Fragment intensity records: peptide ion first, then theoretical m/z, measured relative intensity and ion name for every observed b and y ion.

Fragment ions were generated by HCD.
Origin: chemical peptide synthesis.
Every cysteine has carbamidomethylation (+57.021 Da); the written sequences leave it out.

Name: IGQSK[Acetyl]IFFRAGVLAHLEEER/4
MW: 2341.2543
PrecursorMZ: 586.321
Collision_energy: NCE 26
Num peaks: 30
171.113 100 b_2
175.119 10 y_1
299.171 70 b_3
304.162 80 y_2
386.203 10 b_4
406.698 60 y_6++
442.217 10 y_7++
460.585 10 y_12+++
498.759 10 y_8++
509.607 30 y_13+++
556.651 30 b_15+++
558.630 130 y_14+++
562.247 70 y_4
596.325 130 y_15+++
653.027 130 y_16+++
675.331 110 y_5
682.037 579 y_17+++
724.724 230 y_18+++
730.425 10 b_13++
743.731 999 y_19+++
763.907 30 y_13++
765.943 10 b_14++
812.390 70 y_6
837.442 80 y_14++
883.427 40 y_7
893.984 80 y_15++
963.530 30 b_8
979.036 10 y_16++
996.511 10 y_8
1022.552 60 y_17++

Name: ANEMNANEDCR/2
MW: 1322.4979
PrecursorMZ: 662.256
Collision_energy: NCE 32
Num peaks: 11
175.119 150 y_1
186.087 729 b_2
315.130 769 b_3
335.150 470 y_2
450.177 270 y_3
579.219 250 y_4
693.262 679 y_5
764.299 589 y_6
878.342 999 y_7
1009.383 629 y_8
1138.425 290 y_9

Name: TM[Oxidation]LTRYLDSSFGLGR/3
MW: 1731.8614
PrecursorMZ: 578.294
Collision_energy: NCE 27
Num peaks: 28
175.119 20 y_1
232.140 30 y_2
249.090 200 b_2
275.161 50 y_5++
310.165 20 b_5++
345.224 40 y_3
362.174 30 b_3
391.697 90 b_6++
402.246 320 y_4
448.239 40 b_7++
505.752 140 b_8++
549.268 50 b_9++
549.314 240 y_5
592.784 20 b_10++
619.323 30 b_5
635.831 50 y_11++
636.346 160 y_6
686.354 240 y_12++
723.378 180 y_7
742.896 999 y_13++
782.387 50 b_6
816.414 100 y_14++
838.405 210 y_8
895.471 30 b_7
951.489 20 y_9
1010.498 50 b_8
1097.530 20 b_9
1184.562 40 b_10

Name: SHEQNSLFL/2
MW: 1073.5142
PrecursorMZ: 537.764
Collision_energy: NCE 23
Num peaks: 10
132.102 180 y_1
279.170 719 y_2
342.141 100 b_6++
398.683 150 b_7++
472.217 100 b_8++
482.199 20 b_4
596.242 40 b_5
683.274 220 b_6
796.358 999 b_7
943.427 330 b_8

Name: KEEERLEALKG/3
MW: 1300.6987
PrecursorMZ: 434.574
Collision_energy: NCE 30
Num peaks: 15
204.134 333 y_2
317.218 42 y_3
336.669 21 b_5++
387.187 21 b_3
388.255 42 y_4
393.745 42 y_7++
457.733 125 b_7++
458.267 167 y_8++
493.251 562 b_8++
517.298 21 y_5
522.788 395 y_9++
549.793 604 b_9++
587.309 999 y_10++
914.458 42 b_7
985.495 146 b_8

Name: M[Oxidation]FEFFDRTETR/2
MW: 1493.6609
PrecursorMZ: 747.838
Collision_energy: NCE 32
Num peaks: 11
175.119 240 y_1
276.167 999 y_2
295.111 120 b_2
331.683 480 y_5++
424.154 120 b_3
506.257 80 y_4
536.265 320 y_8++
600.786 40 y_9++
662.358 160 y_5
674.320 120 y_10++
1219.509 160 b_9

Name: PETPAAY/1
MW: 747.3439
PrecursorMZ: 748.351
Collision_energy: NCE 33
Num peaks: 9
182.081 140 y_1
227.103 529 b_2
253.118 190 y_2
324.155 110 y_3
328.150 719 b_3
421.208 999 y_4
496.240 100 b_5
522.256 220 y_5
567.277 180 b_6

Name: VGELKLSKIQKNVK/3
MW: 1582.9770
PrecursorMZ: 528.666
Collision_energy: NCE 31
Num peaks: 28
147.113 300 y_1
157.097 200 b_2
246.181 40 y_2
286.140 190 b_3
360.224 70 y_3
365.235 100 y_6++
399.224 60 b_4
428.269 20 b_8++
429.282 10 y_7++
472.798 90 y_8++
484.811 20 b_9++
488.319 70 y_4
527.319 30 b_5
529.340 999 y_9++
593.388 310 y_10++
616.378 160 y_5
640.403 40 b_6
649.930 330 y_11++
669.909 140 b_12++
714.451 140 y_12++
719.443 100 b_13++
727.435 40 b_7
729.462 110 y_6
742.962 939 y_13++
855.530 40 b_8
857.557 20 y_7
944.589 60 y_8
1057.673 50 y_9

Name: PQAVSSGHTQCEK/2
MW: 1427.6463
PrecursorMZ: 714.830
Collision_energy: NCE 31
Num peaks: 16
147.113 90 y_1
226.119 979 b_2
297.156 809 b_3
396.224 280 b_4
436.186 110 y_3
564.245 110 y_4
641.778 130 b_12++
665.292 170 y_5
666.304 230 y_12++
802.351 130 y_6
859.373 180 y_7
865.416 100 b_9
946.405 190 y_8
1033.437 999 y_9
1132.505 390 y_10
1203.542 829 y_11